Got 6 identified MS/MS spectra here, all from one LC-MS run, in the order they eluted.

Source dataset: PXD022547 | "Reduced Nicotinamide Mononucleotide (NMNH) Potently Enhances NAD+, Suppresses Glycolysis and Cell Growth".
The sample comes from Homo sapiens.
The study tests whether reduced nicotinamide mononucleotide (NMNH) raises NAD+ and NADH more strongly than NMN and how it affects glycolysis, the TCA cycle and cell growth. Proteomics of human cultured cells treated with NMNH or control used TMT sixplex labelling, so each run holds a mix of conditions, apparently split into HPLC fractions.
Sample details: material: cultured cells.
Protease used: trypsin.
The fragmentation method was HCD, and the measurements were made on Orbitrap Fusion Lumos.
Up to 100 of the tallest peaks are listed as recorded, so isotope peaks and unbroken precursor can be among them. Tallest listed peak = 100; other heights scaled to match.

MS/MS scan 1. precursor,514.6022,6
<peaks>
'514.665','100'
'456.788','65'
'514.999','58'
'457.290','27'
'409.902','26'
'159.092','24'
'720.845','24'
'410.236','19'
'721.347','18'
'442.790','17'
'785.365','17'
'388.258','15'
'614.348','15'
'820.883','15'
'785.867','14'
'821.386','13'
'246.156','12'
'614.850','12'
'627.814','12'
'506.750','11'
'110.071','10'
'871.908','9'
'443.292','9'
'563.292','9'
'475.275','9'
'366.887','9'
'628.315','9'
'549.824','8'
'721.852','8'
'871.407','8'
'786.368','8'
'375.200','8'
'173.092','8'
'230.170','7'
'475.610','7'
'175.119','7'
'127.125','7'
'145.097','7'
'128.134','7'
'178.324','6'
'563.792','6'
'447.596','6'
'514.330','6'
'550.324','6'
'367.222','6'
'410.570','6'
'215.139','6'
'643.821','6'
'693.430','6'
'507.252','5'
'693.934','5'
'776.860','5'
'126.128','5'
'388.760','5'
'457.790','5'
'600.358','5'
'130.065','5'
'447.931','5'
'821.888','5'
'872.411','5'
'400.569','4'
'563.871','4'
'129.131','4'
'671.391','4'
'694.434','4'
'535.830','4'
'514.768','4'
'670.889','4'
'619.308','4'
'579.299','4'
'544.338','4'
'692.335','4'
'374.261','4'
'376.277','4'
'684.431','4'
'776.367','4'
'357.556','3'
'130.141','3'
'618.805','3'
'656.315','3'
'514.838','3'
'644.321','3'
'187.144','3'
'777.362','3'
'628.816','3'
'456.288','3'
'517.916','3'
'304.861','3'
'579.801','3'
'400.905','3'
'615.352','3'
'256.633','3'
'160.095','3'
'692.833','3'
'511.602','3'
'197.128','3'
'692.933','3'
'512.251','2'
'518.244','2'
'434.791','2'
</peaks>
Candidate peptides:
  [TMT6plex]-STK[TMT6plex]HWELTAEGEEIAREGSHEAR with an M+1 precursor [very strong, 99%]
Elemental formula: C126[13C]8H211N37[15N]2O44
Intensity explained: 62%
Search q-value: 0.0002
Protein's organism: Homo sapiens
Assigned peaks:
175.119  y1
246.156  y2
375.200  y3
256.633  y4²⁺
656.315  y6
506.750  y9²⁺
563.292  y10²⁺
627.814  y11²⁺
692.335  y12²⁺
720.845  y13²⁺
820.883  y15²⁺
871.407  y16²⁺
388.258  b3²⁺
456.788  b4²⁺
304.861  b4³⁺
549.824  b5²⁺
366.887  b5³⁺
614.348  b6²⁺
409.902  b6³⁺
670.889  b7²⁺
447.596  b7³⁺
618.805  y11-H2O²⁺
776.367  y14-H2O²⁺
776.860  y14-NH3²⁺
511.602  parent-NH3⁶⁺
145.097  int(TA-CO)
173.092  int(TA)
187.144  int(LT-CO)
197.128  int(LT-H2O)
215.139  int(LT)
110.071  H immonium
159.092  W immonium
230.170  whole tag
126.128  tag reporter
127.125  tag reporter
128.134  tag reporter
129.131  tag reporter
130.141  tag reporter
160.095  W immonium isotope
367.222  b5³⁺ isotope
388.760  b3²⁺ isotope
410.236  b6³⁺ isotope
410.570  b6³⁺ 2nd isotope
447.931  b7³⁺ isotope
457.290  b4²⁺ isotope
457.790  b4²⁺ 2nd isotope
507.252  y9²⁺ isotope
550.324  b5²⁺ isotope
563.792  y10²⁺ isotope
614.850  b6²⁺ isotope
615.352  b6²⁺ 2nd isotope
619.308  y11-H2O²⁺ isotope
628.315  y11²⁺ isotope
628.816  y11²⁺ 2nd isotope
671.391  b7²⁺ isotope
692.833  y12²⁺ isotope
721.347  y13²⁺ isotope
721.852  y13²⁺ 2nd isotope
777.362  y14-NH3²⁺ isotope
821.386  y15²⁺ isotope
821.888  y15²⁺ 2nd isotope
871.908  y16²⁺ isotope
872.411  y16²⁺ 2nd isotope

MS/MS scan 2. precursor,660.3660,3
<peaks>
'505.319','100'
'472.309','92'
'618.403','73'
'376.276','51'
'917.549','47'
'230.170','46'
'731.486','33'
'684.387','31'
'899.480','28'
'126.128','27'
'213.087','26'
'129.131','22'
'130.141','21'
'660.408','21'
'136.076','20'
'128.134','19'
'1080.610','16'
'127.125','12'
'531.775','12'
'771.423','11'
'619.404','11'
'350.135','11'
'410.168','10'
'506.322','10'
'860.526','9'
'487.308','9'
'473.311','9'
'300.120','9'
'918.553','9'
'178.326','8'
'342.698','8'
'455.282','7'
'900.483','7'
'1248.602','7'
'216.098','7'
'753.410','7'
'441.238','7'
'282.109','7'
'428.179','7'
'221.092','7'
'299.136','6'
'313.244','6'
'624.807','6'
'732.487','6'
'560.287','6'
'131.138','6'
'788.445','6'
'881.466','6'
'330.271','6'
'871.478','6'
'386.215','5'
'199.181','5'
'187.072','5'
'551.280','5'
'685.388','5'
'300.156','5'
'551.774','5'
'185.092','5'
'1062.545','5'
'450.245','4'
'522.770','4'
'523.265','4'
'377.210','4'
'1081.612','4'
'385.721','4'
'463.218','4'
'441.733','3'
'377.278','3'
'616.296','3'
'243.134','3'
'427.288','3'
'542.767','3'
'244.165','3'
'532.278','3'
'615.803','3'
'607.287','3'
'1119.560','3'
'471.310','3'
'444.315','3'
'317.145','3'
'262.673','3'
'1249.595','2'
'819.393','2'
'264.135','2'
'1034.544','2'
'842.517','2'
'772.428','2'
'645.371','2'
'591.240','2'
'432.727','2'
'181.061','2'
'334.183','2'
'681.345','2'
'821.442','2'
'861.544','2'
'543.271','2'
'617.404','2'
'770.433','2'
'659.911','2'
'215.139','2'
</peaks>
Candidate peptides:
  K[TMT6plex]NPDSQYGELIEK[TMT6plex] [strong, 95%]
Elemental formula: C82[13C]8H145N19[15N]2O28
Intensity explained: 89%
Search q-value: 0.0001
Protein's organism: Homo sapiens
Assigned peaks:
376.276  y1
505.319  y2
618.403  y3
731.486  y4
860.526  y5
917.549  y6
1080.610  y7
472.309  b2
684.387  b4
342.698  b4²⁺
771.423  b5
386.215  b5²⁺
899.480  b6
450.245  b6²⁺
1062.545  b7
531.775  b7²⁺
1119.560  b8
560.287  b8²⁺
1248.602  b9
624.807  b9²⁺
681.345  b10²⁺
487.308  y2-H2O
842.517  y5-H2O
455.282  b2-NH3
334.183  b4-NH3²⁺
753.410  b5-H2O
377.210  b5-H2O²⁺
881.466  b6-H2O
441.238  b6-H2O²⁺
441.733  b6-NH3²⁺
522.770  b7-H2O²⁺
523.265  b7-NH3²⁺
551.280  b8-H2O²⁺
551.774  b8-NH3²⁺
615.803  b9-H2O²⁺
616.296  b9-NH3²⁺
330.271  a1
444.315  a2
1034.544  a7
185.092  int(PD-CO)
187.072  int(GE)
213.087  int(PD)
215.139  int(EL-CO)
216.098  int(SQ)
221.092  int(YG)
243.134  int(EL)
282.109  int(PDS-H2O)
300.120  int(PDS)
300.156  int(GEL)
350.135  int(YGE)
428.179  int(PDSQ)
463.218  int(YGEL)
591.240  int(PDSQY)
136.076  Y immonium
230.170  whole tag
126.128  tag reporter
127.125  tag reporter
128.134  tag reporter
129.131  tag reporter
130.141  tag reporter
131.138  tag reporter
377.278  y1 isotope
473.311  b2 isotope
506.322  y2 isotope
532.278  b7²⁺ isotope
619.404  y3 isotope
685.388  b4 isotope
732.487  y4 isotope
772.428  b5 isotope
900.483  b6 isotope
918.553  y6 isotope
1081.612  y7 isotope
1249.595  b9 isotope

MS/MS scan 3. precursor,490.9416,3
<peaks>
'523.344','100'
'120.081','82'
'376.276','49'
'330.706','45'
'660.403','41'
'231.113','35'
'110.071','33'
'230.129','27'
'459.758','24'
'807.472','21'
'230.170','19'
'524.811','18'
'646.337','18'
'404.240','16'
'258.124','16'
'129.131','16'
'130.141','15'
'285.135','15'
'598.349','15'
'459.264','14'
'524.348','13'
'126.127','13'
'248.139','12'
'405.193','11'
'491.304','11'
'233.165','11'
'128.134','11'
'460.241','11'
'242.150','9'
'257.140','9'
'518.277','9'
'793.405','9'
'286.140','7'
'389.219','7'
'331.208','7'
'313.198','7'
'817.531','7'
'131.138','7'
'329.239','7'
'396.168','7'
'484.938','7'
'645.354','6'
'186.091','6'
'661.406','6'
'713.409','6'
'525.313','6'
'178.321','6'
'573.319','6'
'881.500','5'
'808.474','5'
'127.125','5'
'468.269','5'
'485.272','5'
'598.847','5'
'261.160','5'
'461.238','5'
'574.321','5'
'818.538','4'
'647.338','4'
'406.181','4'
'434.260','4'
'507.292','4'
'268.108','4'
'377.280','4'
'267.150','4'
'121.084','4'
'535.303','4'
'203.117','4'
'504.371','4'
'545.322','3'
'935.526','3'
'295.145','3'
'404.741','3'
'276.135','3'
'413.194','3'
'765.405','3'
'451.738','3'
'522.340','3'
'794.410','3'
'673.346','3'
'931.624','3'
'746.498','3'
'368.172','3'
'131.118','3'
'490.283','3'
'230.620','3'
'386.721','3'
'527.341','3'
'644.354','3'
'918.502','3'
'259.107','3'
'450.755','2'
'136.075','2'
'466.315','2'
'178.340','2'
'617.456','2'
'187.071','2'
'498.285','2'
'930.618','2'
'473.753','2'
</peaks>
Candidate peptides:
  QFFLQFHFK[TMT6plex] [very strong, 99%]
Elemental formula: C72[13C]4H104N15[15N]O14
Intensity explained: 74%
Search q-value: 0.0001
Protein's organism: Homo sapiens
Assigned peaks:
376.276  y1
523.344  y2
660.403  y3
330.706  y3²⁺
807.472  y4
404.240  y4²⁺
935.526  y5
468.269  y5²⁺
524.811  y6²⁺
598.349  y7²⁺
276.135  b2
918.502  y5-NH3
459.758  y5-NH3²⁺
258.124  b2-H2O
259.107  b2-NH3
405.193  b3-H2O
406.181  b3-NH3
518.277  b4-H2O
646.337  b5-H2O
793.405  b6-H2O
248.139  a2
484.938  parent-H2O³⁺
233.165  int(FL-CO)
242.150  int(LQ)
257.140  int(FH-CO)
261.160  int(FL)
267.150  int(FF-CO)
285.135  int(FH)
295.145  int(FF)
389.219  int(FLQ)
413.194  int(QFH)
110.071  H immonium
120.081  F immonium
230.170  whole tag
126.127  tag reporter
127.125  tag reporter
128.134  tag reporter
129.131  tag reporter
130.141  tag reporter
131.138  tag reporter
121.084  F immonium isotope
331.208  y3²⁺ isotope
377.280  y1 isotope
404.741  y4²⁺ isotope
485.272  parent-H2O³⁺ isotope
524.348  y2 isotope
525.313  y6²⁺ isotope
598.847  y7²⁺ isotope
647.338  b5-H2O isotope
661.406  y3 isotope
794.410  b6-H2O isotope
808.474  y4 isotope

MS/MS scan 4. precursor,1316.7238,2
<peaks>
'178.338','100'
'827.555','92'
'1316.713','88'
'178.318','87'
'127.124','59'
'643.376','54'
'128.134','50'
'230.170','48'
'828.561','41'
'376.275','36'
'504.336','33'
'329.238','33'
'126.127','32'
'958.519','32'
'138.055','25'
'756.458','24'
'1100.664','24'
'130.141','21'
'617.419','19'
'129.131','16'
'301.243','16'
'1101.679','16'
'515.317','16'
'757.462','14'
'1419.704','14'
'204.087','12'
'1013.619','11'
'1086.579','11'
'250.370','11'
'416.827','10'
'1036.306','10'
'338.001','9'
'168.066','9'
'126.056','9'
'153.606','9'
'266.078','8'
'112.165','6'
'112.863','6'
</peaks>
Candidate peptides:
  [TMT6plex]-VWQISDQTC[Carbamidomethyl]AISWPLLQK[TMT6plex] with an M+1 precursor [very strong, 99%]
Elemental formula: C115[13C]8H193N27[15N]2O32S
Intensity explained: 60%
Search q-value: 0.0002
Protein's organism: Homo sapiens
Assigned peaks:
376.275  y1
504.336  y2
617.419  y3
827.555  y5
1100.664  y7
329.238  b1
515.317  b2
643.376  b3
756.458  b4
958.519  b6
1086.579  b7
301.243  a1
230.170  whole tag
126.127  tag reporter
127.124  tag reporter
128.134  tag reporter
129.131  tag reporter
130.141  tag reporter
757.462  b4 isotope
828.561  y5 isotope

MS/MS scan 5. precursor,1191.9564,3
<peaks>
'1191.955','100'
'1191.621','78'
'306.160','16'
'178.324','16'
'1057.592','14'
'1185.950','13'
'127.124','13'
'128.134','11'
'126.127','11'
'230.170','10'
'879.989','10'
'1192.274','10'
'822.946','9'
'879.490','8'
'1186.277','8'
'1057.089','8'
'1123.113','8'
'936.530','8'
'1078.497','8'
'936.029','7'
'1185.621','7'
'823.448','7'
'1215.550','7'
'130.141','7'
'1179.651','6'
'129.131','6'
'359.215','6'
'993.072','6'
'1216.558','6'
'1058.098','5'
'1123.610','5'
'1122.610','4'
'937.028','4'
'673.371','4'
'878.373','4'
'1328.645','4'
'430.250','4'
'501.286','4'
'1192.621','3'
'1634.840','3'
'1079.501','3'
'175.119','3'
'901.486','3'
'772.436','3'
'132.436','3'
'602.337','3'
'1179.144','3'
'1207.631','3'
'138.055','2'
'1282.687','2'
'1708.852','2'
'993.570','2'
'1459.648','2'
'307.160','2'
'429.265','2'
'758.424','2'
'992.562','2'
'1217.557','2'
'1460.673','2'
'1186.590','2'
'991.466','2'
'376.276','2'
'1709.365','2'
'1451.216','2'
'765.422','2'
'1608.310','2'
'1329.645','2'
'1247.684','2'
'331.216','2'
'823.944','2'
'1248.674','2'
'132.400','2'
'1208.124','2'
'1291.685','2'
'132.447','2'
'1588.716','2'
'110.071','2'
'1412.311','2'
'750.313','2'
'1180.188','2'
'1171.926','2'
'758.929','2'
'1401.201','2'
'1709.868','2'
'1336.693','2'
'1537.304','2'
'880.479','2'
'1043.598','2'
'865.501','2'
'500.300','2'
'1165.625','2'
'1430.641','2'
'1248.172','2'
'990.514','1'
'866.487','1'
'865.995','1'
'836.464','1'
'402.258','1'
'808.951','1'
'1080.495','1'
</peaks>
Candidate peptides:
  [TMT6plex]-EAATAVEQEK[TMT6plex]EILLEMIHSIQNSQDMR with an M+2 precursor [very strong, 99%]
Elemental formula: C146[13C]8H257N39[15N]2O51S2
Intensity explained: 53%
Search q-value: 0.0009
Protein's organism: Homo sapiens
Assigned peaks:
175.119  y1
306.160  y2
750.313  y6
878.373  y7
991.466  y8
1078.497  y9
1215.550  y10
1328.645  y11
1588.716  y13
1207.631  y18²⁺
359.215  b1
430.250  b2
501.286  b3
602.337  b4
673.371  b5
772.436  b6
901.486  b7
758.424  b10²⁺
822.946  b11²⁺
879.490  b12²⁺
936.029  b13²⁺
992.562  b14²⁺
1057.089  b15²⁺
1122.610  b16²⁺
1179.144  b17²⁺
1247.684  b18²⁺
1282.687  b19-NH3²⁺
331.216  a1
402.258  a2
1185.621  parent-NH3³⁺
110.071  H immonium
230.170  whole tag
126.127  tag reporter
127.124  tag reporter
128.134  tag reporter
129.131  tag reporter
130.141  tag reporter
307.160  y2 isotope
758.929  b10²⁺ isotope
823.448  b11²⁺ isotope
823.944  b11²⁺ 2nd isotope
879.989  b12²⁺ isotope
936.530  b13²⁺ isotope
937.028  b13²⁺ 2nd isotope
993.072  b14²⁺ isotope
993.570  b14²⁺ 2nd isotope
1057.592  b15²⁺ isotope
1058.098  b15²⁺ 2nd isotope
1079.501  y9 isotope
1080.495  y9 2nd isotope
1123.113  b16²⁺ isotope
1123.610  b16²⁺ 2nd isotope
1179.651  b17²⁺ isotope
1185.950  parent-NH3³⁺ isotope
1186.277  parent-NH3³⁺ 2nd isotope
1208.124  y18²⁺ isotope
1216.558  y10 isotope
1217.557  y10 2nd isotope
1329.645  y11 isotope

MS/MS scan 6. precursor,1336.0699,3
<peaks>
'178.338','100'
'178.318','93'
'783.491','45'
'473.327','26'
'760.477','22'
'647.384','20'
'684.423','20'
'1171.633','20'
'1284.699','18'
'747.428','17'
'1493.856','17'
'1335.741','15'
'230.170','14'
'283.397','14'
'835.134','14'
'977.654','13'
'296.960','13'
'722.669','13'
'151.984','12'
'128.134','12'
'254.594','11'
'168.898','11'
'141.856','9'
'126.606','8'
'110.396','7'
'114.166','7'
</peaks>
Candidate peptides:
  [TMT6plex]-AVGNIVTGDDIQTQVILNC[Carbamidomethyl]SALPC[Carbamidomethyl]LLHLLSSPK[TMT6plex] with an M+1 precursor [strong, 90%]
Elemental formula: C170[13C]8H300N44[15N]2O53S2
Intensity explained: 43%
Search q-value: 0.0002
Assigned peaks:
473.327  y2
647.384  y4
760.477  y5
1493.856  y11
747.428  y11²⁺
684.423  b5
783.491  b6
1171.633  b10
1284.699  b11
1335.741  parent³⁺
230.170  whole tag
128.134  tag reporter